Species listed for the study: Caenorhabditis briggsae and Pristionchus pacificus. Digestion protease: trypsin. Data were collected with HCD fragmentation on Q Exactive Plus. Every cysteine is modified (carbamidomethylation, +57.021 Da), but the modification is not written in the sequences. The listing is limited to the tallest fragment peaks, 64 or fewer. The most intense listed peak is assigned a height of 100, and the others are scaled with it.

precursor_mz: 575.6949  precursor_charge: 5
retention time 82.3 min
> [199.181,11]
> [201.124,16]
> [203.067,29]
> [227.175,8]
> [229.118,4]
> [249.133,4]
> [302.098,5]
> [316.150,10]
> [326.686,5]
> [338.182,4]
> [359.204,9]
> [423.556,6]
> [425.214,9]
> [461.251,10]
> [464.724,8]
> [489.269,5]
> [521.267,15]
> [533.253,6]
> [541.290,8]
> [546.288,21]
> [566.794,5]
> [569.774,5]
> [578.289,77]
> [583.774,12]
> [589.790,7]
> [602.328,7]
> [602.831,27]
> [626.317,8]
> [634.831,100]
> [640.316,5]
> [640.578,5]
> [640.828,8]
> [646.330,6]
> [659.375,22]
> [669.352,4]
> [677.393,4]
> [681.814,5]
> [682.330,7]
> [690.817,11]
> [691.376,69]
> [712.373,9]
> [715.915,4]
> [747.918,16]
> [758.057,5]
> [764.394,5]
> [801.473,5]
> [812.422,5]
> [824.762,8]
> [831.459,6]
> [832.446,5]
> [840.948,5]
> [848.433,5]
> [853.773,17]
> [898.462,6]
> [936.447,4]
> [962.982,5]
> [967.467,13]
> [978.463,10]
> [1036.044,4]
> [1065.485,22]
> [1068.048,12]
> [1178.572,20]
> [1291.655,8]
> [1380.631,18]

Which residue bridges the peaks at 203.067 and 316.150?
A difference of 113.083 is observed; it matches leucine or isoleucine (L/I), residue mass 113.084.

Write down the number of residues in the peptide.
25 residues.

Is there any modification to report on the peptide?
Yes. Reportable: deamidation on N11 and oxidation on M19.

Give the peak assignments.
359.20 y3 +PSR, 326.69 y5++ +HR, 464.72 y7++ +M(ox)E, 521.27 y8++ +L, 578.29 y9++ +N, 634.83 y10++ +L, 423.56 y10+++, 691.38 y11++ +L, 461.25 y11+++, 747.92 y12++ +I, 840.95 y14++ +GE, 898.46 y15++ +N(deam), 962.98 y16++ +E, 1068.05 y18++ +PL, 712.37 y18+++, 758.06 y19+++ +H, 824.76 y21+++ +SI, 853.77 y22+++ +S, 203.07 b2 +SD, 316.15 b3 +L, 1380.63 b13, 690.82 b13++, 489.27 y8-CH4SO++, 546.29 y9-CH4SO++, 569.77 y9-NH3++, 602.83 y10-CH4SO++, 626.32 y10-NH3++, 659.38 y11-CH4SO++, 715.92 y12-CH4SO++, 681.81 b13-H2O++, 199.18 internal-IL-CO, 201.12 internal-LS, 227.18 internal-IL, 229.12 internal-DL, 302.10 internal-EN(deam)G, 338.18 internal-SIH, 425.21 internal-SSIH

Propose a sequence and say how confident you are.
1. SDLSSIHPLEN(deam)GEILLNLM(ox)EHRPSR [almost certain, 98%]

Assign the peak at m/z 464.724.
Ion y7++ is the peak at m/z 464.724: the last 7 residues (MEHRPSR), charge 2+.

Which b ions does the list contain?
b2, b3 and b13.

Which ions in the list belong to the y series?
y3, y5, y7, y8, y9, y10, y11, y12, y14, y15, y16, y18, y19, y21 and y22.

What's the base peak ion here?
The peak at m/z 634.831 is assigned to y10++, which represents the last 10 residues (LNLMEHRPSR), charge 2+.